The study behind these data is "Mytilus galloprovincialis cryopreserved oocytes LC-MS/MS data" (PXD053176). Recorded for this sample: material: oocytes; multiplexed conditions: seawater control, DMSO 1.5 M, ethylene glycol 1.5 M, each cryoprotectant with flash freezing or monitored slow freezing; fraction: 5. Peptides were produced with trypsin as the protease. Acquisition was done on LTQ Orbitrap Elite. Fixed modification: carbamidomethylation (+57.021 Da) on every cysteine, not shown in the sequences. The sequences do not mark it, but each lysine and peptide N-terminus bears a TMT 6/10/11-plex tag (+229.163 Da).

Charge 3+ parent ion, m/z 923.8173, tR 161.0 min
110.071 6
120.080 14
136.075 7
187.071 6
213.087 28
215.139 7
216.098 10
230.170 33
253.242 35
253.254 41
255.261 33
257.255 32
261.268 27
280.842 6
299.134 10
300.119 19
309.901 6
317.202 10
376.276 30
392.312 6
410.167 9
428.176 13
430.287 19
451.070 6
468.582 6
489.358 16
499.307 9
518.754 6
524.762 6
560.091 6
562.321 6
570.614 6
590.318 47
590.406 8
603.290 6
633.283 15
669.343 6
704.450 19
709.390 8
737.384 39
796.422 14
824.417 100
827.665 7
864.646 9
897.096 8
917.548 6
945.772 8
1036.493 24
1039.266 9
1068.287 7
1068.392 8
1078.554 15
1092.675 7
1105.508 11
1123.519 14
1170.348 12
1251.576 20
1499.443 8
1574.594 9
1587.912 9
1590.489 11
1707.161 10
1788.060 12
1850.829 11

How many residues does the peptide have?
Peptide length = 21 residues.

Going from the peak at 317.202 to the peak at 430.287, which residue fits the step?
That is a gap of 113.085, so it matches leucine or isoleucine (L/I) (residue mass 113.084).

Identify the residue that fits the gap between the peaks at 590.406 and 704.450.
Spacing 114.044 -> asparagine (N), residue mass 114.043.

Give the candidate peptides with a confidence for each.
SLCFSPDSQLLLTGSDDNTIK
ID confidence: 0.99
Lower-ranked matches: none in contention

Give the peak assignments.
376.276: y_1 +K | 489.358: y_2 +I | 590.406: y_3 +T | 704.450: y_4 +N | 1078.554: y_8 | 317.202: b_1 +S | 430.287: b_2 +L | 590.318: b_3 +C | 737.384: b_4 +F | 824.417: b_5 +S | 1036.493: b_7 +PD | 1123.519: b_8 +S | 1251.576: b_9 +Q | 1105.508: b_8-H2O | 562.321: a_3 | 709.390: a_4 | 796.422: a_5 | 213.087: PD internal | 215.139: LT internal | 216.098: SQ internal | 300.119: SPD internal | 428.176: PDSQ internal | 120.080: imm. F | 230.170: intact tag

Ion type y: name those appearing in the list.
y1, y2, y3, y4 and y8.

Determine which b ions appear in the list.
b1, b2, b3, b4, b5, b7, b8 and b9.

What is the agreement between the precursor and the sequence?
Theory gives m/z 923.8175; the error is then -0.3 ppm.

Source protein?
WD repeat-containing protein 61 (MGAL_10B026587, A0A8B6GS64), residues 196 to 216; the same sequence is also encoded elsewhere (other genes: 1).